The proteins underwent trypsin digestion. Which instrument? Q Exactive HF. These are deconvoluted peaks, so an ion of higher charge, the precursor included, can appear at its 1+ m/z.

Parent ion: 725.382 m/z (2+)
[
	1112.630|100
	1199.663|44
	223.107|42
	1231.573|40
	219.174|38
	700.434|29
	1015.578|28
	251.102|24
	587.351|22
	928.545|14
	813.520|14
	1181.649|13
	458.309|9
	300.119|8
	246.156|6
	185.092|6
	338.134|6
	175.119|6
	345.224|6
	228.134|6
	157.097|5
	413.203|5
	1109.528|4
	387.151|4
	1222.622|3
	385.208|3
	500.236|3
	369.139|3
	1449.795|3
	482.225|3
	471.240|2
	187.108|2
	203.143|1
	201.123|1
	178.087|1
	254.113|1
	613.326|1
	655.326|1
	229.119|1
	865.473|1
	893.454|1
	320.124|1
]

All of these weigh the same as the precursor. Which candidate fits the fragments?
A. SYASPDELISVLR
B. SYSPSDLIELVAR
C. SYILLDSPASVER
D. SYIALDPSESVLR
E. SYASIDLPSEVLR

SYSPSDLIELVAR, candidate B. How many b and y ions match? 3 for A, 13 for B, 3 for C, 3 for D and 3 for E.

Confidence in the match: confident
Assigned peaks: 175.119: y1 | 246.156: y2 | 345.224: y3 | 458.309: y4 | 587.351: y5 | 700.434: y6 | 813.520: y7 | 928.545: y8 | 1015.578: y9 | 1112.630: y10 | 1199.663: y11 | 251.102: b2 | 338.134: b3 | 1181.649: y11-H2O | 320.124: b3-H2O | 223.107: a2 | 157.097: SP-CO internal | 185.092: SP internal | 201.123: DL-CO internal | 229.119: DL internal | 300.119: PSD internal | 387.151: SPSD internal | 413.203: PSDL internal | 655.326: PSDLIE internal